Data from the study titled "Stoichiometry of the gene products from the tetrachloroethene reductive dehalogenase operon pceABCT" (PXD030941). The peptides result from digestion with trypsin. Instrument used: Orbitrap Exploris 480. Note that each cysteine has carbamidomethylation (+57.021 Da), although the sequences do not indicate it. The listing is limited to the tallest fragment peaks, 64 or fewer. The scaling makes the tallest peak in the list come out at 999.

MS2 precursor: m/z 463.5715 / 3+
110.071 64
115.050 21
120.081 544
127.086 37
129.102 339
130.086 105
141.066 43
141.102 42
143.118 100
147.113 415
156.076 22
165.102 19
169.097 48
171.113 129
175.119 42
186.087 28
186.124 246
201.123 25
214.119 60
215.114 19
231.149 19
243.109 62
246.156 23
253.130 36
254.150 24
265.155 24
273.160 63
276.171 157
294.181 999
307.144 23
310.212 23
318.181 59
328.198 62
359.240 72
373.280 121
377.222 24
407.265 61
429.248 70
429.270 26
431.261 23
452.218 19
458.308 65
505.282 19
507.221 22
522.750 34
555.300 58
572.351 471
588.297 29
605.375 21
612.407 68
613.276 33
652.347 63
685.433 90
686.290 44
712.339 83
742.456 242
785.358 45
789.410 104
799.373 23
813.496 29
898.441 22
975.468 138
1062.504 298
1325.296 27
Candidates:
- NVISGEHFQVMK (0.99)
PTMs: none; Formula: C61H97N17O18S; Monoisotopic mass: 1387.6918 Da; Precursor mass error: +0.6 ppm; Bond coverage: 8 of 11; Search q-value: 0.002; Observed mass: 1387.693 Da
Explained peaks: 110.071 [imm H], 120.081 [imm F], 129.102 [y1-H2O], 130.086 [y1-NH3], 147.113 [y1], 186.124 [a2], 214.119 [b2], 377.222 [y3], 505.282 [y4], 522.750 [y9-H2O^2], 588.297 [y10^2], 652.347 [y5], 789.410 [y6], 975.468 [y8], 1062.504 [y9]